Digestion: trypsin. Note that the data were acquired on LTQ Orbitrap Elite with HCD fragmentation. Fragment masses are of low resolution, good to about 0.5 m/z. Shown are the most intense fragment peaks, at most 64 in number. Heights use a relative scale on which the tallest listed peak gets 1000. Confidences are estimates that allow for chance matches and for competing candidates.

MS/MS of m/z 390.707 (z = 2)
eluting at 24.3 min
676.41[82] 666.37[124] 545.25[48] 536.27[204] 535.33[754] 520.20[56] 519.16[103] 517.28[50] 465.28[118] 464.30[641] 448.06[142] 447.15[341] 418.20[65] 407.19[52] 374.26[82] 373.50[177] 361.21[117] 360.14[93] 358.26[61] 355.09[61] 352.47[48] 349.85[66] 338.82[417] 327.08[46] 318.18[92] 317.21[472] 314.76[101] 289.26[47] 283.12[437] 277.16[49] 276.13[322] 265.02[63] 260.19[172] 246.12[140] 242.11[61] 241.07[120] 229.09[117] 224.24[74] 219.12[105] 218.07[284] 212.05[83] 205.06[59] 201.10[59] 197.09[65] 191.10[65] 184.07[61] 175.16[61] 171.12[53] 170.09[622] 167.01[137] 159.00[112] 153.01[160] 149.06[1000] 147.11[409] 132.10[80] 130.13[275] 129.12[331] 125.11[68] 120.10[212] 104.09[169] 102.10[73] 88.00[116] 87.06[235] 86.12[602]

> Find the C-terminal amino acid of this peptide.
Lysine [K].

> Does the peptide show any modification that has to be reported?
Nope.

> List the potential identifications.
NMAFGLK - 0.99

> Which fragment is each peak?
86.12,Imm-L/I
104.09,Imm-M
120.10,Imm-F
129.12,y1-H2O
147.11,y1
218.07,a2
229.09,b2-NH3
246.12,b2
260.19,y2
289.26,a3
317.21,y3
447.15,b4-NH3
448.06,b4-NH3 13C
464.30,y4
465.28,y4 13C
517.28,y5-H2O
535.33,y5
536.27,y5 13C
666.37,y6

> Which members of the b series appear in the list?
b2.

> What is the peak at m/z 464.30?
The ion observed at m/z 464.30 is y4. It represents the last 4 residues (FGLK), charge 1+.

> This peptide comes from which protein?
ABC transporter related (Ccel_2909, B8I8A3, Ruminiclostridium cellulolyticum), residues 96 to 102.